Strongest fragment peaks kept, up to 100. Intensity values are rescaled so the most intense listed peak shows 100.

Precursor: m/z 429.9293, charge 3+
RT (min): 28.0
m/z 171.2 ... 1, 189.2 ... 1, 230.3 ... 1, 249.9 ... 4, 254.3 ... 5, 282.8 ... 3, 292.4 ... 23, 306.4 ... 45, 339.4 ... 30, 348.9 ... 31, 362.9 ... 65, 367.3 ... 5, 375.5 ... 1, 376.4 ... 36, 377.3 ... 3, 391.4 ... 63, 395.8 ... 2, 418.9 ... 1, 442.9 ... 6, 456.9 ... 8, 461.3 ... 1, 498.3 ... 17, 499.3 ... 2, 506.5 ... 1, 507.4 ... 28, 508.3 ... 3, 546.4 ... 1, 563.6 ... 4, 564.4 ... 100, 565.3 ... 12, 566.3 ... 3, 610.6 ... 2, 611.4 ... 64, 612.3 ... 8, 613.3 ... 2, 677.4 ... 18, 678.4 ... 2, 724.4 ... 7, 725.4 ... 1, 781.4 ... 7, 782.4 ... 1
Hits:
- [TMT6plex]-HMLIGMK[TMT6plex]: confident, 99%
Formula: C52[13C]8H104N12[15N]2O12S2
Intensity explained: 86%
Cleavages seen: 6 of 6
Source protein: Perilipin-4 (Plin4, O88492)
Species: Mus musculus
Neutral mass: 1286.766 Da
Marked peaks: 376.4 = y1 | 507.4 = y2 | 254.3 = y2++ | 564.4 = y3 | 282.8 = y3++ | 677.4 = y4 | 339.4 = y4++ | 367.3 = b1 | 498.3 = b2 | 611.4 = b3 | 306.4 = b3++ | 724.4 = b4 | 362.9 = b4++ | 781.4 = b5 | 391.4 = b5++ | 456.9 = b6++ | 377.3 = y1 iso1 | 499.3 = b2 iso1 | 508.3 = y2 iso1 | 565.3 = y3 iso1 | 612.3 = b3 iso1 | 678.4 = y4 iso1 | 725.4 = b4 iso1 | 782.4 = b5 iso1

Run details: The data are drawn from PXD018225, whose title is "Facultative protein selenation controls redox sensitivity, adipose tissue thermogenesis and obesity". Sample species: Mus musculus. Protease used: trypsin. For these measurements the instrument was LTQ Orbitrap Velos and fragmentation was done by CID. Fragments were measured at unit resolution, so match them within 0.5 m/z.